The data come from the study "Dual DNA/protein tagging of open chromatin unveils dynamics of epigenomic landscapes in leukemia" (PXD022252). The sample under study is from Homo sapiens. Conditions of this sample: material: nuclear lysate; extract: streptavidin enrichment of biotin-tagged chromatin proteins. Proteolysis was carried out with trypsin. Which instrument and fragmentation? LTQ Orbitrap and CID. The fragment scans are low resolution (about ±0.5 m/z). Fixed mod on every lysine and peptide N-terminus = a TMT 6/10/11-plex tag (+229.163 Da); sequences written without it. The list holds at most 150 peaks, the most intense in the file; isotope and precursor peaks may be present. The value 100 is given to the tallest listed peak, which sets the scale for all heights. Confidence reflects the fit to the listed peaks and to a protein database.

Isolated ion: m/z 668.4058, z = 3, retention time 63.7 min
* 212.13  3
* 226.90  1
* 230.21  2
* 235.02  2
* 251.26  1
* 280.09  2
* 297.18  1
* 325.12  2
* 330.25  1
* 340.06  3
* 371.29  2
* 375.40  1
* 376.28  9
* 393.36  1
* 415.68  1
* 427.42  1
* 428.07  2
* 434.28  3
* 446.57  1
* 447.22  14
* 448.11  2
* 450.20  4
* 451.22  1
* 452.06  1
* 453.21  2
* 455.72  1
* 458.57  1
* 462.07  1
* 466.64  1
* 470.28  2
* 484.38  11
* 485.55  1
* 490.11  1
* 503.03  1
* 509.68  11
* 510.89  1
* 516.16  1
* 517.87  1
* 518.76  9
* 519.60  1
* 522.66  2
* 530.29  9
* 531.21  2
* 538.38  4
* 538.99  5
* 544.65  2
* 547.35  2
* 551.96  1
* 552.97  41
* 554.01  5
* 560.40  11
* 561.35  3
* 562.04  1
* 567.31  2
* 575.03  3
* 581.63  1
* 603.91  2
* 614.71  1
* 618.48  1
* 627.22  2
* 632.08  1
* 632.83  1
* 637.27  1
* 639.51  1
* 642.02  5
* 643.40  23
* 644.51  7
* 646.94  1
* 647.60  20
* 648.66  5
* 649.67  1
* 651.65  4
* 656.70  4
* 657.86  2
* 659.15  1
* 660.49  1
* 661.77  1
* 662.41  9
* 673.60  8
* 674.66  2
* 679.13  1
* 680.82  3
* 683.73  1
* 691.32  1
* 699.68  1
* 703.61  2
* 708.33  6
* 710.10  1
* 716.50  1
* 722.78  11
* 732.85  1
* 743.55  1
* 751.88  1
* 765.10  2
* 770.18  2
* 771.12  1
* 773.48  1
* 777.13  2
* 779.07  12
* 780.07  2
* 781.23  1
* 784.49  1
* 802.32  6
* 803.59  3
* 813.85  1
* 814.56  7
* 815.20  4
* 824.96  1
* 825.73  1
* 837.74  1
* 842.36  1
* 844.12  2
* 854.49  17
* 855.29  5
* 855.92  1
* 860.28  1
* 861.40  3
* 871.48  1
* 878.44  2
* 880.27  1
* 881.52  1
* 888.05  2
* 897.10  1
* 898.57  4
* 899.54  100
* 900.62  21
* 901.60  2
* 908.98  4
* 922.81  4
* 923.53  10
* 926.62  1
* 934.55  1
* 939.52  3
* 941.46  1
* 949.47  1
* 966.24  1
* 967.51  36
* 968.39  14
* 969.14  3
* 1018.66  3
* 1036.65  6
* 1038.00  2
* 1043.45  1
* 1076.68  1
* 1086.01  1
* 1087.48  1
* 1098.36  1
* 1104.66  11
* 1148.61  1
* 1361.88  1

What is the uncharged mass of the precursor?
(m/z − 1.00728) × 3 = 2002.196 Da.

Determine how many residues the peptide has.
The peptide is 15 residues long.

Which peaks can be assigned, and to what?
376.28 -> y1, 447.22 -> y2, 448.11 -> y2 isotope, 484.38 -> b8++, 518.76 -> y7++, 530.29 -> b4, 531.21 -> b4 isotope, 552.97 -> b9++, 560.40 -> y3, 561.35 -> y3 isotope, 643.40 -> b5, 644.51 -> b5 isotope, 662.41 -> precursor-H2O+++, 673.60 -> y4, 674.66 -> y4 isotope, 680.82 -> y10++, 722.78 -> b12++, 779.07 -> b13++, 814.56 -> b14++, 844.12 -> y14++, 854.49 -> b7, 855.29 -> b7 isotope, 899.54 -> y6, 900.62 -> y6 isotope, 967.51 -> b8, 968.39 -> b8 isotope, 1018.66 -> y7-H2O, 1036.65 -> y7, 1104.66 -> b9

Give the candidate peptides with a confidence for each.
SGGVLPNIHPELLAK
Reliability: firm, 99%

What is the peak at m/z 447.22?
Identity of m/z 447.22: y2 - the last 2 residues (AK), charge 1+.

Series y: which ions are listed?
y1, y2, y3, y4, y6, y7, y10 and y14.

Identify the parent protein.
Core histone macro-H2A.1 (MACROH2A1, O75367), residues 102 to 116.

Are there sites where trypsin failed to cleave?
None were missed.